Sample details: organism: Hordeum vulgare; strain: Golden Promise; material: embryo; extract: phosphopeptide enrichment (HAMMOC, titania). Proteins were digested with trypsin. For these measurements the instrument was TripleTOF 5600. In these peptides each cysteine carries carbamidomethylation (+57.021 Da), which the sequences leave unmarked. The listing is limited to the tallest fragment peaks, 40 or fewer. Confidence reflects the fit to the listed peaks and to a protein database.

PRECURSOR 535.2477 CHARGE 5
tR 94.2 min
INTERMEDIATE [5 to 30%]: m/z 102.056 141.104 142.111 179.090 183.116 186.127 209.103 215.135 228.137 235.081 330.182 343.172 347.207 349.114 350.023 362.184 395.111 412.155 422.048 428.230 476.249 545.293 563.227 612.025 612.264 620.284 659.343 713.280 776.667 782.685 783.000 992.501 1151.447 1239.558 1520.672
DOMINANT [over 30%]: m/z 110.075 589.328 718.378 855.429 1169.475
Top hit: INVECNHATLSGHSCHHELETAR, 0.90
Mods: only the fixed ones
Molecular formula: C108H170N38O38S2
Calculated mass: 2671.1980 Da
Precursor error: +1.6 ppm
Intensity explained: 37%
Bonds covered: 10 of 22
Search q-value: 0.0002
Measured neutral mass: 2671.202 Da
Peak identities: 589.328 = y5, 855.429 = y7, 718.378 = y6, 782.685 = y20³⁺, 1239.558 = b11, 347.207 = y3, 620.284 = b11²⁺, 992.501 = y8, 228.137 = b2, 1520.672 = b14, 102.056 = immonium E, 330.182 = y3-NH3, 476.249 = y4, 713.280 = b6-NH3